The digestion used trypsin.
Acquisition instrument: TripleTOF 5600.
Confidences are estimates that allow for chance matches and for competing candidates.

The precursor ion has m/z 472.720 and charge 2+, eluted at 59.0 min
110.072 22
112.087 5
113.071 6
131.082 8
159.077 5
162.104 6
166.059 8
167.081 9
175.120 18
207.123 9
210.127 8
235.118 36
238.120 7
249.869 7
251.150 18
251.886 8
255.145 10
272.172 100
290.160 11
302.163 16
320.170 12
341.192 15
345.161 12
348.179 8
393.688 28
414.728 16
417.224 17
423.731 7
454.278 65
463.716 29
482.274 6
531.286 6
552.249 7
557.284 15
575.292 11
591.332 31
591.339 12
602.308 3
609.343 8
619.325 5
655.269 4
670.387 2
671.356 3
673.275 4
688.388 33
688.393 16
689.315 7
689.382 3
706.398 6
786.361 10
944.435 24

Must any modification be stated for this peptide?
Yes, the peptide is modified: phosphorylation on S6.

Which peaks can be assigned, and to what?
175.120 = y1; 272.172 = y2; 552.249 = y4; 689.315 = y5; 345.161 = y5^2; 786.361 = y6; 393.688 = y6^2; 159.077 = b2; 673.275 = b6; 255.145 = y2-17; 341.192 = y3-98; 454.278 = y4-98; 591.339 = y5-98; 688.388 = y6-98; 238.120 = b3-18; 575.292 = b6-98; 655.269 = b6-18; 131.082 = a2; 423.731 = prec-98^2; 463.716 = prec-18^2; 944.435 = prec; 207.123 = internal PH-28; 235.118 = internal PH; 251.150 = internal HL; 110.072 = H immonium; 112.087 = R-17 immonium

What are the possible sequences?
GTPHLS(+79.97)PR (99%)

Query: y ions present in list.
y1, y2, y4, y5 and y6.

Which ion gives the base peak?
The ion y2 accounts for m/z 272.172: the last 2 residues (PR), charge 1+.

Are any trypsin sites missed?
No site was missed.

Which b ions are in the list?
b2 and b6.